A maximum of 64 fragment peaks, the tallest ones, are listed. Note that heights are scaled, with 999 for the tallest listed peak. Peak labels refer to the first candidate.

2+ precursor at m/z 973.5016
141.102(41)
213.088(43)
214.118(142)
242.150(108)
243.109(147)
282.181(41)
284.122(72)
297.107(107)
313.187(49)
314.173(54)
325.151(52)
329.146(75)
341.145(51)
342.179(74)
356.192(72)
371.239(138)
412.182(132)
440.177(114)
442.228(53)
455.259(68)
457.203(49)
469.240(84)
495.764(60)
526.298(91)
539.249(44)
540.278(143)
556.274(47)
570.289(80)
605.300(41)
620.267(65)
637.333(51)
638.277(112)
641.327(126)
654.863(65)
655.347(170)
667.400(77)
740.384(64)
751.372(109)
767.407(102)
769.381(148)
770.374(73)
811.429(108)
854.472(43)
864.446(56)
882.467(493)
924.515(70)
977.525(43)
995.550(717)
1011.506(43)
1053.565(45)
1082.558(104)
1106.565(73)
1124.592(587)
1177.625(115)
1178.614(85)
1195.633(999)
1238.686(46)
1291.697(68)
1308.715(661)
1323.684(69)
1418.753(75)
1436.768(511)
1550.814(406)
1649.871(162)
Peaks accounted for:
297.107  y2
638.277  y5
751.372  y6
1177.625  y10
284.122  b3
412.182  b4
540.278  b5
641.327  b6
769.381  b7
882.467  b8
995.550  b9
1124.592  b10
1195.633  b11
1308.715  b12
654.863  b12(2+)
1436.768  b13
1550.814  b14
1649.871  b15
620.267  y5-H2O
864.446  b8-H2O
977.525  b9-H2O
1178.614  b11-NH3
1291.697  b12-NH3
1418.753  b13-H2O
767.407  b14-NH3(2+)
141.102  a2
854.472  a8
213.088  int. PD
214.118  int. NV
242.150  int. QL
243.109  int. QN
313.187  int. ALQ
314.173  int. IEA
329.146  int. NVD
341.145  int. PDQ
342.179  int. QNV
356.192  int. LQN
442.228  int. EALQ
455.259  int. LQNV
457.203  int. QNVD
469.240  int. PDQK
570.289  int. PDQKT
Top candidate: APDQKTQLIEALQNVDY
Reliability: 99%
Modified residues: none
Chemical formula: C85H136N22O30
Precursor error: +4.8 ppm
Matched intensity: 82%
Bond coverage: 13 of 16
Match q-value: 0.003
Protein match: Polyamine-transporting ATPase 13A3 (ATP13A3, Q9H7F0)
Protein positions: 860-876
Species: Homo sapiens
Observed mass: 1944.989 Da

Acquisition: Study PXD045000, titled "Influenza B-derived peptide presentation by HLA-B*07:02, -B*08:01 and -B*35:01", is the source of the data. Sample: Homo sapiens. Recorded for this sample: strain: C1R.B*35:01; material: B-lymphoblastoid cells; genotype: transfected with HLA-B*35:01; treatment: uninfected; extract: HLA class I peptides immunopurified with W6/32 antibody; fraction: pool 7. These are peptides measured without any protease digest. MS used: Q Exactive.